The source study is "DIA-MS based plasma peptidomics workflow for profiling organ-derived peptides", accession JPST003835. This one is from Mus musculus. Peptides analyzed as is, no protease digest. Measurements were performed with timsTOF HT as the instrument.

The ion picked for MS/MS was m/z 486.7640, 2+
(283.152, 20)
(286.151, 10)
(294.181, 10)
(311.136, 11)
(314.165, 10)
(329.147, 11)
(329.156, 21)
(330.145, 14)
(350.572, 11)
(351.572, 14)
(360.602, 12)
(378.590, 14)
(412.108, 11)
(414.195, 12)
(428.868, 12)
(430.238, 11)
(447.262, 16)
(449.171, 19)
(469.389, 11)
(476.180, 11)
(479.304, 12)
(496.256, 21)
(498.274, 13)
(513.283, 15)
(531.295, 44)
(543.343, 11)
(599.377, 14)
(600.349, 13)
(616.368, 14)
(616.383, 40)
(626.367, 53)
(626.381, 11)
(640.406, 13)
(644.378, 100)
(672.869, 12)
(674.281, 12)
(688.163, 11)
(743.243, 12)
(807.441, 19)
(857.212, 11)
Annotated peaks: 329.147 y2 +YF, 430.238 b4, 531.295 b5 +T, 644.378 b6 +I, 807.441 b7 +Y, 513.283 b5-H2O, 626.367 b6-H2O, 616.383 a6
Call: KGFPTIYF (95%)
Modified residues: none
Precursor error: +1.8 ppm
Intensity explained: 41%
Bonds covered: 4 of 7
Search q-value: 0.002
Protein match: Protein disulfide-isomerase A3 (Pdia3, P27773)
Residues whose order the peaks leave open: K1-P4